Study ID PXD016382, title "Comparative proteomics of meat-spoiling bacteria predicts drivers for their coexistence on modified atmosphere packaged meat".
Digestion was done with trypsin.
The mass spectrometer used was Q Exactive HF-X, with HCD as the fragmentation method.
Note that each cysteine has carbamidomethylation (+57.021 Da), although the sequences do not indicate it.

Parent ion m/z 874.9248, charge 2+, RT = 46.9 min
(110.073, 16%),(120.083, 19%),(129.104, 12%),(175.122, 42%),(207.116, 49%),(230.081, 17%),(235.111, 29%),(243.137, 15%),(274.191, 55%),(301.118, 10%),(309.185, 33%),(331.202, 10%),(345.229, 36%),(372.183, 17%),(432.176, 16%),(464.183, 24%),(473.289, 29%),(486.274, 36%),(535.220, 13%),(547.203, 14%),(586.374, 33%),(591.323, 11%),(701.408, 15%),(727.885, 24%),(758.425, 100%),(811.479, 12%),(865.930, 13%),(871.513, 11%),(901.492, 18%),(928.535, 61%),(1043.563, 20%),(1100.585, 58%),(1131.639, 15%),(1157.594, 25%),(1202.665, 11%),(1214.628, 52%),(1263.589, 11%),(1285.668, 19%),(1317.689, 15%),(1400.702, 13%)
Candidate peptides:
* SFNDANGDGIGDIQGIR - 0.99
Modifications: none | Chemical formula: C72H113N23O28 | Calculated mass: 1747.8125 Da | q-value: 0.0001 | Species: Brochothrix thermosphacta
Labelled peaks:
(110.073, 16%) none,(120.083, 19%) imm. F,(129.104, 12%) none,(175.122, 42%) y1+,(207.116, 49%) a2+,(230.081, 17%) ND internal,(235.111, 29%) b2+,(243.137, 15%) none,(274.191, 55%) none,(301.118, 10%) NDA internal,(309.185, 33%) none,(331.202, 10%) none,(345.229, 36%) y3+,(372.183, 17%) none,(432.176, 16%) none,(464.183, 24%) b4+,(473.289, 29%) y4+,(486.274, 36%) none,(535.220, 13%) b5+,(547.203, 14%) none,(586.374, 33%) y5+,(591.323, 11%) none,(701.408, 15%) y6+,(727.885, 24%) none,(758.425, 100%) y7+,(811.479, 12%) none,(865.930, 13%) none,(871.513, 11%) y8+,(901.492, 18%) none,(928.535, 61%) y9+,(1043.563, 20%) y10+,(1100.585, 58%) y11+,(1131.639, 15%) none,(1157.594, 25%) none,(1202.665, 11%) none,(1214.628, 52%) y12+,(1263.589, 11%) none,(1285.668, 19%) y13+,(1317.689, 15%) none,(1400.702, 13%) y14+